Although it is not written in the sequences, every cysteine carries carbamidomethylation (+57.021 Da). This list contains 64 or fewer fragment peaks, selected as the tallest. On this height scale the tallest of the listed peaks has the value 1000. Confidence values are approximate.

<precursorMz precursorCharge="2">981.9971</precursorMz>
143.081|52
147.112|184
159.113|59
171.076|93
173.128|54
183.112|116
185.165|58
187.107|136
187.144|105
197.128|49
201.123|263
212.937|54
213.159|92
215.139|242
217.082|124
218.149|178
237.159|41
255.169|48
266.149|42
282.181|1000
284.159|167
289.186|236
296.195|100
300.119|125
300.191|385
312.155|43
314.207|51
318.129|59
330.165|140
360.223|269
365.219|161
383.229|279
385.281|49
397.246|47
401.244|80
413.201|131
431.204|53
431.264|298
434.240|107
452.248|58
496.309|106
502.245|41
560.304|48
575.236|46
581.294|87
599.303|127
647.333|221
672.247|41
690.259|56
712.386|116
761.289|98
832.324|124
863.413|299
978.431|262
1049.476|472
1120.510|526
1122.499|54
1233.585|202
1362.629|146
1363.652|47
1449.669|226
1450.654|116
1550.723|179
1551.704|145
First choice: LSVLTSELAADSESEAAAAK
Match probability: 99%
Mods: none
Elemental formula: C82H139N21O34
Error: +0.2 ppm
Cleavages seen: 17 of 19
Observed mass: 1961.980 Da
Fragment ions:
143.081|52 int AA
147.112|184 y1
159.113|59 int SV-CO
171.076|93 ?
173.128|54 a2
183.112|116 b2-H2O
185.165|58 int VL-CO
187.107|136 int SV
187.144|105 int LT-CO
197.128|49 int LT-H2O
201.123|263 b2
212.937|54 ?
213.159|92 int VL
215.139|242 int LT
217.082|124 int SE
218.149|178 y2
237.159|41 ?
255.169|48 ?
266.149|42 ?
282.181|1000 b3-H2O
284.159|167 ?
289.186|236 y3
296.195|100 int VLT-H2O
300.119|125 int TSE-H2O
300.191|385 b3
312.155|43 int SEL-H2O
314.207|51 int VLT
318.129|59 int TSE
330.165|140 int SEL
360.223|269 y4
365.219|161 ?
383.229|279 ?
385.281|49 ?
397.246|47 ?
401.244|80 ?
413.201|131 ?
431.204|53 ?
431.264|298 y5
434.240|107 ?
452.248|58 ?
496.309|106 b5-H2O
502.245|41 ?
560.304|48 y6
575.236|46 ?
581.294|87 ?
599.303|127 ?
647.333|221 y7
672.247|41 ?
690.259|56 ?
712.386|116 b7-H2O
761.289|98 ?
832.324|124 ?
863.413|299 y9
978.431|262 y10
1049.476|472 y11
1120.510|526 y12
1122.499|54 ?
1233.585|202 y13
1362.629|146 y14
1363.652|47 ?
1449.669|226 y15
1450.654|116 ?
1550.723|179 y16
1551.704|145 ?

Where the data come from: Material from Microbacterium sp. LEw-1055 was analysed. Conditions of this sample: strain: Viu22. Proteins were subjected to digestion with trypsin. MS instrument: Q Exactive HF.